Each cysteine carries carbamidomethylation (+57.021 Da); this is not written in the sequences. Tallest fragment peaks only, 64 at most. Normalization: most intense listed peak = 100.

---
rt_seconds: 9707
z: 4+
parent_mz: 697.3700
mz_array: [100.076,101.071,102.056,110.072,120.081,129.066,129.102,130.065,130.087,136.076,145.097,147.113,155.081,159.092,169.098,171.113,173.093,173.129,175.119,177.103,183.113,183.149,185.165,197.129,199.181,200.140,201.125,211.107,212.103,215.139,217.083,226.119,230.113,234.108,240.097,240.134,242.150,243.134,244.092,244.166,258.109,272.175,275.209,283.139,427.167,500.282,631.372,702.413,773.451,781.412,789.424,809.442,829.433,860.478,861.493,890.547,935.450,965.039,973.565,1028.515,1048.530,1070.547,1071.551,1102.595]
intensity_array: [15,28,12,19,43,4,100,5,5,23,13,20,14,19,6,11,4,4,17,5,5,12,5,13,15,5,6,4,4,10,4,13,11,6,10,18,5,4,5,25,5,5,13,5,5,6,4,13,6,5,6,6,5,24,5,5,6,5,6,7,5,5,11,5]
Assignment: ATQEWLEKQ[Deamidated]AQLEKELSAALQDKK (confidence 45%) / ATQEWLEKQAQ[Deamidated]LEKELSAALQDKK (confidence 45%)
Taxon: Homo sapiens
Precursor neutral mass: 2785.451 Da
Fragment matches, assuming the first: 147.113 y1, 275.209 y2, 631.372 y5, 702.413 y6, 773.451 y7, 860.478 y8, 973.565 y9, 1102.595 y10, 965.039 y17++, 829.433 y21+++, 173.093 b2, 129.102 y1-H2O, 130.087 y1-NH3, 500.282 y4-H2O, 155.081 b2-H2O, 283.139 b3-H2O, 145.097 a2, 212.103 internal SAA-H2O, 230.113 internal SAA, 101.071 immonium Q, 102.056 immonium E, 159.092 immonium W

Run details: The sample comes from Homo sapiens. Conditions of this sample: material: fibroblast cells; treatment: interleukin 1-beta; extract: nuclear protein fraction; method: data-dependent LC-MS/MS, Q Exactive, label-free. Cleavage enzyme: trypsin. The technique used to fragment the peptides was HCD.